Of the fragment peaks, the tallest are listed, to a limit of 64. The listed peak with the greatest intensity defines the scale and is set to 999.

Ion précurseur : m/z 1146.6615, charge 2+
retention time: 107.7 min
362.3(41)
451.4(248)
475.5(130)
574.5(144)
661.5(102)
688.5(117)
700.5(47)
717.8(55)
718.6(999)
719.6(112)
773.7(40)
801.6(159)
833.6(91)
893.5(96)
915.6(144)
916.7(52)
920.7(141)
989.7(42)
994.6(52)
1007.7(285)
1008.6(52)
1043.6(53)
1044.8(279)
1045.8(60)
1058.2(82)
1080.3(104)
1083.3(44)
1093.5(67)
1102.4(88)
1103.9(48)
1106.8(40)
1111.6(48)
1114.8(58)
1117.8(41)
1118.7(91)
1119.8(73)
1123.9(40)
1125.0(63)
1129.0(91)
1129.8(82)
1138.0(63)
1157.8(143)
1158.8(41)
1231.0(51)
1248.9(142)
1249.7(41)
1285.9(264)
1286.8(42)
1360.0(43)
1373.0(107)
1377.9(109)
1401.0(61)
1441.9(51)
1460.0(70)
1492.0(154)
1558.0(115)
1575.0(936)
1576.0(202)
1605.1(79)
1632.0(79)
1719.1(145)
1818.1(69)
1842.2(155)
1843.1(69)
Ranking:
* [TMTpro]-GIVNLNELQSSDGPLK[TMTpro] (0.99)
PTMs: a TMTpro tag on the N-terminus and a TMTpro tag on K16
Error: +4.5 ppm
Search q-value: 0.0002
Neutral mass: 2291.308 Da
Order taken from the database: P14-L15
Peak annotations:
b1: 362.3
y1: 451.4
b2: 475.5
b3: 574.5
y3: 661.5
b4: 688.5
y4: 718.6
y4 M+1: 719.6
a5: 773.7
b5: 801.6
y5: 833.6
b6: 915.6
b6 M+1: 916.7
y6: 920.7
y7-H2O: 989.7
y7: 1007.7
y7 M+1: 1008.6
b7: 1044.8
b7 M+1: 1045.8
y8-H2O: 1117.8
y8-NH3: 1118.7
y8-NH3 M+1: 1119.8
prec-H2O++: 1138.0
b8: 1157.8
b8 M+1: 1158.8
y9-H2O: 1231.0
y9: 1248.9
y9 M+1: 1249.7
b9: 1285.9
b9 M+1: 1286.8
y10-H2O: 1360.0
b10: 1373.0
y10: 1377.9
b11-H2O: 1441.9
b11: 1460.0
y11: 1492.0
b12: 1575.0
b12 M+1: 1576.0
y12: 1605.1
b13: 1632.0
y13: 1719.1
y14: 1818.1
b15: 1842.2
b15 M+1: 1843.1

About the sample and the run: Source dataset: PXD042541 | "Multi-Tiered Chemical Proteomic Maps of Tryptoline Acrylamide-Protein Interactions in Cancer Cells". The sample under study is from Homo sapiens. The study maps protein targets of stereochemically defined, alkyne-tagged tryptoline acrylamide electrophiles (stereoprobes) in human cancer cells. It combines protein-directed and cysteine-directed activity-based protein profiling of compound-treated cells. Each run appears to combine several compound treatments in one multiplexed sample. The sample: strain: Ramos; material: cells. enzyme=trypsin. Fragmentation was done with CID. Fragment masses are of low resolution, good to about 0.5 m/z.